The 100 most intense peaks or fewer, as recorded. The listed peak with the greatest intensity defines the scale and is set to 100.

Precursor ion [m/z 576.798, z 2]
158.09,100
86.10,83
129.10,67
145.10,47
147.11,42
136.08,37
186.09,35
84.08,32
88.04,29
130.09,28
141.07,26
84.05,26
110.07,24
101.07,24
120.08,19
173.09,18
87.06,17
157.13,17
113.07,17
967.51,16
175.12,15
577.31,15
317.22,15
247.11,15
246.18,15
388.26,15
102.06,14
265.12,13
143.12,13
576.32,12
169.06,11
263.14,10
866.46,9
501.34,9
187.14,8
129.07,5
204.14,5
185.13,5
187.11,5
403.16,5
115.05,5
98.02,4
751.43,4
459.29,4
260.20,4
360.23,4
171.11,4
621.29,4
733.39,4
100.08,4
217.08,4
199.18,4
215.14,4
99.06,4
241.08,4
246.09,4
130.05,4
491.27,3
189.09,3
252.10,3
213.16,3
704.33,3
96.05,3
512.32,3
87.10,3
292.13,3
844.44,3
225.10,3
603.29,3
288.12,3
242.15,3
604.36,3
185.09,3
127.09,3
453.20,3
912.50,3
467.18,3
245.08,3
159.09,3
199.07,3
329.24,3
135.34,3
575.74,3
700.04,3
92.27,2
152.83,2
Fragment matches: y1 +K (147.11), y2 +V (246.18), y3 +A (317.22), y4 +A (388.26), y5 +L (501.34), y8 +DSY (866.46), y9 +T (967.51), b2 +NA (186.09), y1-H2O (129.10), y1-NH3 (130.09), b2-NH3 (169.06), a1 (87.06), a2 (158.09), internal AV-CO (143.12), internal AT-CO (145.10), internal LA-CO (157.13), internal AV (171.11), internal AT (173.09), internal LA (185.13), internal TD-CO (189.09), internal TD-H2O (199.07), internal TD (217.08), internal AAV (242.15), internal ATD (288.12), internal TDSY (467.18), immonium K-NH3 (84.08), immonium L/I (86.10), immonium D (88.04), immonium Y (136.08), immonium L/I M+1 (87.10), a2 M+1 (159.09)
Top hit: NATDSYLAAVK - 99%
Formula: C50H81N13O18
Bonds covered: 7 of 10
Protein's organism: Sordaria macrospora
Measured neutral mass: 1151.581 Da
Residues whose order the peaks leave open: N1-A2, D4-Y6

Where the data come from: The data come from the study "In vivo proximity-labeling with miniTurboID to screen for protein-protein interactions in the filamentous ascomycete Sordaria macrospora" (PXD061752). The sample was sourced from Sordaria macrospora. Proximity labeling (BioID) with a smaller miniTurboID biotin ligase was tested in the filamentous fungus Sordaria macrospora, using the STRIPAK interactor SCI1 as bait. Strains expressing SCI1-TurboID, SCI1-miniTurboID (complementing a sci1 deletion) or free TurboID (control) were grown in three biological replicates, and biotinylated proteins were enriched and identified by label-free LC-MS. Sample details: material: mycelium, biotin affinity-enriched proteins; medium: Biomalt maize medium. Proteins were digested with trypsin. Data acquired on Q Exactive HF. Charge deconvolution was applied to those fragments whose charge was readable.